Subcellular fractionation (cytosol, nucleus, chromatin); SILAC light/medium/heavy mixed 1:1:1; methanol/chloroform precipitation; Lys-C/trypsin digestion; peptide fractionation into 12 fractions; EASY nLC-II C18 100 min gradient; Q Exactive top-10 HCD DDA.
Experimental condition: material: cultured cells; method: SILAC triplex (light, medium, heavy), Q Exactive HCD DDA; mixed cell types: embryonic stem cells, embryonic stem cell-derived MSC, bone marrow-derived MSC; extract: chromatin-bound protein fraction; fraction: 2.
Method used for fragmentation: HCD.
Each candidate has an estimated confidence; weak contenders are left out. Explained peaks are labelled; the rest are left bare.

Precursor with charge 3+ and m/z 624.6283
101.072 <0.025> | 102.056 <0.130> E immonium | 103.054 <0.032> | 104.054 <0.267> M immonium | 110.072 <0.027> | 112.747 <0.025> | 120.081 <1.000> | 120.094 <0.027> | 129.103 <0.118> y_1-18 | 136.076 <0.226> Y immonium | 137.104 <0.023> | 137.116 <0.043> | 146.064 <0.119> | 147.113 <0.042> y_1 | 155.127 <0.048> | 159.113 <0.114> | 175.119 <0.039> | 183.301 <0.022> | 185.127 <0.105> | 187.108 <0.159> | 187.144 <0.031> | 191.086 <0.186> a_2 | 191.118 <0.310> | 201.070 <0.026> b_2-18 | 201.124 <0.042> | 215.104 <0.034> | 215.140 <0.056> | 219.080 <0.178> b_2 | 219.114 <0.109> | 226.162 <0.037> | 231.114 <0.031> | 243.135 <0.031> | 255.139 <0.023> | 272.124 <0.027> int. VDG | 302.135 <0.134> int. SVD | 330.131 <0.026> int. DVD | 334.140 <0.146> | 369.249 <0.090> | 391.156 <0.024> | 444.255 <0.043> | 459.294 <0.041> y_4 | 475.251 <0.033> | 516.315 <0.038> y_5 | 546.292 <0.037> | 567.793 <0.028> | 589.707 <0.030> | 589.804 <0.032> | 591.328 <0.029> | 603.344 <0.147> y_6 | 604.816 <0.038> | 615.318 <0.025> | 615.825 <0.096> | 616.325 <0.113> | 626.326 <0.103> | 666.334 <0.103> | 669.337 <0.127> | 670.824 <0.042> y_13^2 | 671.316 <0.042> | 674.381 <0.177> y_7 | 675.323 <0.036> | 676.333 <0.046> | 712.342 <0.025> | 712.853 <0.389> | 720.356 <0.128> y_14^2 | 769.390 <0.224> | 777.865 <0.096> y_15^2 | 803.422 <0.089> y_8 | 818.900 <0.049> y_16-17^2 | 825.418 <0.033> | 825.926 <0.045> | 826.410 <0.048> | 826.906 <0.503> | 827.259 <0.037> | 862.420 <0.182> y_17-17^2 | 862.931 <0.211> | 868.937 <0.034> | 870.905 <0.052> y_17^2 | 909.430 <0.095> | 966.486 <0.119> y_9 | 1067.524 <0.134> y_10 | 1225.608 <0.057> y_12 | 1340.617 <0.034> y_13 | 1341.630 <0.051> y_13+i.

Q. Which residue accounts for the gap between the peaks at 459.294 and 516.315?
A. Difference 57.021, in line with glycine (G) (residue mass 57.021).

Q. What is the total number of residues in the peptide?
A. The peptide has 18 residues.

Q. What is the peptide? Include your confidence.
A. MSVDVDGTTYEASGPSKK (confidence 99%)

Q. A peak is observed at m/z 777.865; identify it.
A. m/z 777.865 is identified as y_15^2, representing the last 15 residues (DVDGTTYEASGPSKK), charge 2+.

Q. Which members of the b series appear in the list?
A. b2.

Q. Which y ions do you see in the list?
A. y1, y4, y5, y6, y7, y8, y9, y10, y12, y13, y14, y15 and y17.